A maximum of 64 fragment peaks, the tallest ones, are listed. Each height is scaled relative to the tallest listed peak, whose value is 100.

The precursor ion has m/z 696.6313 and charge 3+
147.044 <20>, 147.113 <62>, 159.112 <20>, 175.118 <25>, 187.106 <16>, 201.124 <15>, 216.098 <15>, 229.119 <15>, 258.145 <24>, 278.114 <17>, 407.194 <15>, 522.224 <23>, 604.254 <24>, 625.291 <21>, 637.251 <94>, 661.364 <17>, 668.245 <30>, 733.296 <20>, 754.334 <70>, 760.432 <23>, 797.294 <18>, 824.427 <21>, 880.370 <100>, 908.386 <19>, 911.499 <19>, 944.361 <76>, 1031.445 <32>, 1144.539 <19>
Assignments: 175.118 y1+, 668.245 y5+, 797.294 y6+, 944.361 y7+, 625.291 b6+, 754.334 b7+, 1031.445 b9+, 1144.539 b10+, 604.254 y5-CH4SO+, 733.296 y6-CH4SO+
Putative peptide: THN[Deamidated]SALEYNIFEGM[Oxidation]EC[Carbamidomethyl]R (more likely than not, 80%) or other (less likely, 20%)

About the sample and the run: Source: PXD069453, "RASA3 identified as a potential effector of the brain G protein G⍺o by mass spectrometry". The specimen is from Mus musculus. Sample conditions: material: whole brain lysate immunoprecipitate; treatment: control IgG IP; extract: gel plug in-gel tryptic digest. Proteolysis: trypsin. MS used: Q Exactive Plus.